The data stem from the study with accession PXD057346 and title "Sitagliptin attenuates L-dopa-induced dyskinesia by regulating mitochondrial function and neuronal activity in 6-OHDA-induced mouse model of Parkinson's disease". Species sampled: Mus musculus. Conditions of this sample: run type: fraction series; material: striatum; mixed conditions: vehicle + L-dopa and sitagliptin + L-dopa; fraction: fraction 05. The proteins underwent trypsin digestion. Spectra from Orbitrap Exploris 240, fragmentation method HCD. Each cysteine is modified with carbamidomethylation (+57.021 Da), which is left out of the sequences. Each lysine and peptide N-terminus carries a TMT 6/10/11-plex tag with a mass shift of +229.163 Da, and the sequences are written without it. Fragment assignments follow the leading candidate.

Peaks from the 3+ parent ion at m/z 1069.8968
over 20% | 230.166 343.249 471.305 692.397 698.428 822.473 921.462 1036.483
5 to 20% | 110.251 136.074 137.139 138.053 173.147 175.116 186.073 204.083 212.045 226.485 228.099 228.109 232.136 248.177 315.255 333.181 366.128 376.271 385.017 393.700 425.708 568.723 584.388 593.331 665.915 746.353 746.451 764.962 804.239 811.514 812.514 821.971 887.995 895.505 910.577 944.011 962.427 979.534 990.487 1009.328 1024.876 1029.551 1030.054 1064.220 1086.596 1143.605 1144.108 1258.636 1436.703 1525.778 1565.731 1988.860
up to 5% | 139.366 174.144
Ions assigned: 175.116 y1 +R, 232.136 y2 +G, 333.181 y3 +T, 593.331 y5 +LF, 692.397 y6 +V, 921.462 y9 +GGD, 1036.483 y10 +D, 1565.731 y15, 343.249 b1 +L, 471.305 b2 +Q, 584.388 b3 +L, 698.428 b4 +N, 811.514 b5 +I, 910.577 b6 +V, 821.971 b10²⁺, 944.011 b12²⁺ +EN(deam), 979.534 b13²⁺ +A, 1030.054 b14²⁺ +T, 1086.596 b15²⁺ +L, 1144.108 b16²⁺ +D, 1258.636 b19²⁺ +GGD, 315.255 a1, 1064.220 precursor-NH3³⁺, 230.166 cleaved tag
What it could be:
1. LQLNIVEMKDEN(deam)ATLDGGDVLFTGR | 0.80
2. LQLNIVEMKDENATLDGGDVLFTGR as its M+1 isotope | 0.05
Organism: Mus musculus
Observed mass: 3206.669 Da